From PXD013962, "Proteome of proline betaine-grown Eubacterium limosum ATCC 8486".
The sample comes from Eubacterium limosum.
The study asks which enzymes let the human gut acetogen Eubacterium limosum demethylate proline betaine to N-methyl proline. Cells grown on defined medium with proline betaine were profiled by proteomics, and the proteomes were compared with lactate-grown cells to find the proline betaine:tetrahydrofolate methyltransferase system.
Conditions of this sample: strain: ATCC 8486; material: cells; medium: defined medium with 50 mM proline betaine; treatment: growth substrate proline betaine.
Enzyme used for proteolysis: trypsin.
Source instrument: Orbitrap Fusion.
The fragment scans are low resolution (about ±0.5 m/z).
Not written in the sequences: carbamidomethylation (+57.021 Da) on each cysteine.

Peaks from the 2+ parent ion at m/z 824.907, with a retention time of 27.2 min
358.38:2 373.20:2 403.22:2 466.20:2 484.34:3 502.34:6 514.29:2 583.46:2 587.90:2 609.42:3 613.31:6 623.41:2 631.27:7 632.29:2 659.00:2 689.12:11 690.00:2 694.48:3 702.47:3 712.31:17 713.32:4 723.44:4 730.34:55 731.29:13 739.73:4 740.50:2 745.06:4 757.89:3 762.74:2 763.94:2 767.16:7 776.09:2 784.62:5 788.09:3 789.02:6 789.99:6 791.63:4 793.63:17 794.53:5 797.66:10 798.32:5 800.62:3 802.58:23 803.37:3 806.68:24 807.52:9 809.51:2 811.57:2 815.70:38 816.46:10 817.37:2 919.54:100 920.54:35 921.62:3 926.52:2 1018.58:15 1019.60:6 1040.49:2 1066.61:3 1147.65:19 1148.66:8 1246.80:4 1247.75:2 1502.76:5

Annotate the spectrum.
y5 = 609.42, y6 = 723.44, y8 = 919.54, y9 = 1018.58, y10 = 1147.65, y11 = 1246.80, b4 = 403.22, b5 = 502.34, b6 = 631.27, b7 = 730.34, b9 = 926.52, b10 = 1040.49, b14 = 1502.76, b5-H2O = 484.34, b6-H2O = 613.31, b7-H2O = 712.31, precursor-H2O^2 = 815.70, b6 M+1 = 632.29, b7-H2O M+1 = 713.32, b7 M+1 = 731.29, y8 M+1 = 920.54, y9 M+1 = 1019.60, y10 M+1 = 1148.66, y11 M+1 = 1247.75

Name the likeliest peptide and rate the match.
GTDEVEVPVNGEYIK, 99%

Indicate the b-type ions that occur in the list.
b4, b5, b6, b7, b9, b10 and b14.